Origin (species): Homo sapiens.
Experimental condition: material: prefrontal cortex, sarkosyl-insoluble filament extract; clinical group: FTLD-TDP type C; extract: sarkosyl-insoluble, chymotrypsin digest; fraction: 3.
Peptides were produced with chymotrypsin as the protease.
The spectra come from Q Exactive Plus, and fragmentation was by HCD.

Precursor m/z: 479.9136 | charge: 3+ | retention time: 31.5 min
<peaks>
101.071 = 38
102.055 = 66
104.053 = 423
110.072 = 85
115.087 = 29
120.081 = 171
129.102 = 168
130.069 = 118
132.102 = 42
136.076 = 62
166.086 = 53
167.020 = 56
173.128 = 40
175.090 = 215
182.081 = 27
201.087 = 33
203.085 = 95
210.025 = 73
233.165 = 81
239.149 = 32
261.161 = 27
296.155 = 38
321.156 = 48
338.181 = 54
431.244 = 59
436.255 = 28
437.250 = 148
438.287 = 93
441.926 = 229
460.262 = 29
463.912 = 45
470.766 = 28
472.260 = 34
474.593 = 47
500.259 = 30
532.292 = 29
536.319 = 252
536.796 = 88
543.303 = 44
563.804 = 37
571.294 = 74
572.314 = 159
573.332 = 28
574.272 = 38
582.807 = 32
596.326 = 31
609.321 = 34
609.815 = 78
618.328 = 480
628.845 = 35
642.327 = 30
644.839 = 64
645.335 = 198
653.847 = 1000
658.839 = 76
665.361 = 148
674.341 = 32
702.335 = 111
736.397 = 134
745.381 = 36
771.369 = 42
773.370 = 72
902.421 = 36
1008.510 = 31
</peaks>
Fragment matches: 182.081 (y1) | 338.181 (y2) | 437.250 (y3) | 536.319 (y4) | 665.361 (y5) | 736.397 (y6) | 1008.510 (y9) | 582.807 (y10++) | 618.328 (y11++) | 653.847 (y12++) | 203.085 (b2) | 574.272 (b6) | 702.335 (b7) | 773.370 (b8) | 902.421 (b9) | 321.156 (y2-NH3) | 609.321 (y11-H2O++) | 609.815 (y11-NH3++) | 644.839 (y12-H2O++) | 645.335 (y12-NH3++) | 175.090 (a2) | 674.341 (a7) | 745.381 (a8) | 201.087 (int. AE) | 101.071 (Imm-Q) | 102.055 (Imm-E) | 104.053 (Imm-M) | 136.076 (Imm-Y)
Top candidate: MAARSGQAEVVRY, 99%
PTMs: none
Mass error: -0.3 ppm
Matched intensity: 63%
Bonds covered: 11 of 12
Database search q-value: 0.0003
From protein: Ankyrin-3 (ANK3, Q12955)
Termini: one end was not made by the enzyme